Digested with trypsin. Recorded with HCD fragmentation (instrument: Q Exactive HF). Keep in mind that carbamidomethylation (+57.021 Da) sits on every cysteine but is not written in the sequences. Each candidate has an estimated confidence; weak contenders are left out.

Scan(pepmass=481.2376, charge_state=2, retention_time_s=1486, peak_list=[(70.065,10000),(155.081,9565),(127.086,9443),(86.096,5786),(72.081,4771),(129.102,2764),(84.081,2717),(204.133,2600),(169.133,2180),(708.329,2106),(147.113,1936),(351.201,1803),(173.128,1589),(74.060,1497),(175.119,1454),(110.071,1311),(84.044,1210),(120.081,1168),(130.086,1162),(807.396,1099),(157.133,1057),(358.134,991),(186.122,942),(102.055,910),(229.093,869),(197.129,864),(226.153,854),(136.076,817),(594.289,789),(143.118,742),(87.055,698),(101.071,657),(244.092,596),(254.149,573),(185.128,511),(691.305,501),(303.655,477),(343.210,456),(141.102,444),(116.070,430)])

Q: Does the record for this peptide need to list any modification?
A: No, nothing to report.

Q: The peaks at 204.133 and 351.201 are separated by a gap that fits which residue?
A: With a residue mass of 147.068, phenylalanine (F) matches the gap of 147.068.

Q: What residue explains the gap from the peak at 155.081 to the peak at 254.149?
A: The gap equals 99.068 and corresponds to valine (V), which has a residue mass of 99.068.

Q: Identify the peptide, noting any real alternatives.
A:
  GPVNNEFGK - 99%

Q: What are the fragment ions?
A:
immonium P	70.065
immonium V	72.081
immonium E-H2O	84.044
immonium K-NH3	84.081
immonium N	87.055
immonium E	102.055
immonium F	120.081
a_2	127.086
y_1-H2O	129.102
y_1-NH3	130.086
y_1	147.113
b_2	155.081
internal PV-CO	169.133
y_2-H2O	186.122
internal PV	197.129
y_2	204.133
a_3	226.153
internal NN	229.093
internal NE	244.092
b_3	254.149
y_3	351.201
internal NNE	358.134
y_5	594.289
y_6-NH3	691.305
y_6	708.329
y_7	807.396